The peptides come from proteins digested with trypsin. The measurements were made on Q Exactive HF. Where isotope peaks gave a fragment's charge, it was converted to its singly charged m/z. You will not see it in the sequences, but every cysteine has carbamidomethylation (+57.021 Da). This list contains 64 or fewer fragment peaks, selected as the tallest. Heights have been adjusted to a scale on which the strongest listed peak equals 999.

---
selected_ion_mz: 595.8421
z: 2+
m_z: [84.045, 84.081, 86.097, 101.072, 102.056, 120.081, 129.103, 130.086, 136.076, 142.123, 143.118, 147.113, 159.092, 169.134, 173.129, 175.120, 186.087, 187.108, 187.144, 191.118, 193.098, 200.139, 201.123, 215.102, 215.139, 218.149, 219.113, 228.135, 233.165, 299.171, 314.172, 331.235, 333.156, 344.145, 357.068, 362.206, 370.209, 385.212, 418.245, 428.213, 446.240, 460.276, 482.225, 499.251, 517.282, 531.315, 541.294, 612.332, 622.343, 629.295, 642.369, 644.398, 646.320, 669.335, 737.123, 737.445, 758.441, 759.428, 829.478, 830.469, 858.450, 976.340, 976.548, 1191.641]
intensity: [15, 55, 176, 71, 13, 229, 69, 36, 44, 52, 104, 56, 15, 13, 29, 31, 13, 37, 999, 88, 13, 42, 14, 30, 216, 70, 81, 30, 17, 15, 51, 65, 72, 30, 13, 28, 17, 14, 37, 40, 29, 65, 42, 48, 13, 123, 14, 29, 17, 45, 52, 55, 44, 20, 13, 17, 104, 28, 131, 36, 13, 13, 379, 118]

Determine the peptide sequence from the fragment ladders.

The precursor ion (m/z 595.8421, charge 2+) has a neutral mass of 1189.670 Da.

y series, reading in from the C-terminus, initial value water plus a proton (19.018):
y1 147.113: +128.095 = K
y2 218.149: +71.036 = A
y3 331.235: +113.086 = L/I
y4 460.276: +129.041 = E
y5 531.315: +71.039 = A
y6 644.398: +113.083 = L/I
y7 758.441: +114.043 = N
y8 829.478: +71.037 = A
y9 976.548: +147.070 = F
Remaining mass between the last y ion and MH+: 214.13 = possibly L/I + T

b ions read from the N-terminal end; the starting point is a proton (1.007):
b2 215.139: +214.132 = possibly L/I + T
b3 362.206: +147.067 = F

Partial sequence: (214.132 Da)FANLAELAK. I and L are not distinguished.

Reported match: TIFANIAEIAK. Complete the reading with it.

214.132: TI, 214.132 by calculation
The whole peptide comes to 1189.671 Da, against 1189.670 measured.

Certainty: near certain
Fragment assignments: 187.144 = a2+; 976.548 = y9+; 120.081 = imm. F; 215.139 = b2+; 86.097 = imm. L/I; 829.478 = y8+; 531.315 = y5+; 758.441 = y7+; 191.118 = internal FA-CO; 219.113 = internal FA; 333.156 = internal FAN; 218.149 = y2+; 129.103 = y1-H2O+; 331.235 = y3+; 460.276 = y4+; 147.113 = y1+; 644.398 = y6+; 84.081 = imm. K-NH3; 642.369 = b6-H2O+; 314.172 = internal IAE; 200.139 = y2-H2O+; 428.213 = internal NIAE; 130.086 = y1-NH3+; 228.135 = internal NI; 446.240 = internal IFAN; 362.206 = b3+; 370.209 = internal ANIA; 84.045 = imm. E-H2O; 299.171 = internal ANI; 201.123 = y2-NH3+; 102.056 = imm. E; 186.087 = internal AN